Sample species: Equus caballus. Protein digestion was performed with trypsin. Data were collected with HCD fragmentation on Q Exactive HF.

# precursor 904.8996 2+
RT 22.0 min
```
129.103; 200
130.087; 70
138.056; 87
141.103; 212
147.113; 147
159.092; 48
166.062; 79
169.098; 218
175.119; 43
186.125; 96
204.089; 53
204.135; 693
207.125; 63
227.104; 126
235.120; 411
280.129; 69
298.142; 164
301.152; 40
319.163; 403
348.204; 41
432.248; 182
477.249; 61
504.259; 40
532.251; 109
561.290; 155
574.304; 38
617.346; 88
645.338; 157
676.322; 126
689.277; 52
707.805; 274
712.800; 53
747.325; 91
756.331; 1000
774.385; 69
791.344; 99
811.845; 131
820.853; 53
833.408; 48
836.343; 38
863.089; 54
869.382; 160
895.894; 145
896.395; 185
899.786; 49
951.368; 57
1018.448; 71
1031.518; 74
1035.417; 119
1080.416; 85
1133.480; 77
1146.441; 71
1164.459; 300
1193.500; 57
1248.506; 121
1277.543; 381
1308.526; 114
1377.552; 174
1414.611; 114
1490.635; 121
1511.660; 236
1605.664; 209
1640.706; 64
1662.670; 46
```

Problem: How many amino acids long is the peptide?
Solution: Its length is 16 residues.

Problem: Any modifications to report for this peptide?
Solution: No, there is none to report.

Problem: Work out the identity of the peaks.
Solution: y1+ at 147.11 | y2+ at 204.14 | y3+ at 319.16 | y4+ at 432.25 | y5+ at 561.29 | y6+ at 676.32 | y7+ at 791.34 | y9+ at 1035.42 | y10+ at 1164.46 | y11+ at 1277.54 | y12+ at 1414.61 | y12++ at 707.81 | y13+ at 1511.66 | y13++ at 756.33 | y14+ at 1640.71 | y14++ at 820.85 | y15++ at 869.38 | b2+ at 169.10 | b3+ at 298.14 | b5+ at 532.25 | b6+ at 645.34 | b7+ at 774.39 | b9+ at 1018.45 | b10+ at 1133.48 | b11+ at 1248.51 | b12+ at 1377.55 | b12++ at 689.28 | b13+ at 1490.64 | b14+ at 1605.66 | b15+ at 1662.67 | y1-H2O+ at 129.10 | y1-NH3+ at 130.09 | y2-H2O+ at 186.13 | y3-H2O+ at 301.15 | y10-H2O+ at 1146.44 | y13-H2O++ at 747.33 | y14-H2O++ at 811.85 | b3-H2O+ at 280.13 | a2+ at 141.10 | a5+ at 504.26 | a6+ at 617.35 | precursor-H2O++ at 895.89 | internal PH-CO at 207.13 | internal PE at 227.10 | internal PH at 235.12 | internal PHL at 348.20 | internal EPHL at 477.25 | internal PEPHL at 574.30 | precursor-H2O++ isotope at 896.40

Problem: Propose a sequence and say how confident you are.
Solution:
- APEPHLEEDDDELDGK (confident)

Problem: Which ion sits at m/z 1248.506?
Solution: m/z 1248.506 is identified as b11+, representing the first 11 residues (APEPHLEEDDD), charge 1+.

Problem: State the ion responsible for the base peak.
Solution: Peak at m/z 756.331, assigned y13++: the last 13 residues (PHLEEDDDELDGK), charge 2+.

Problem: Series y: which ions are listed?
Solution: y1, y2, y3, y4, y5, y6, y7, y9, y10, y11, y12, y13, y14 and y15.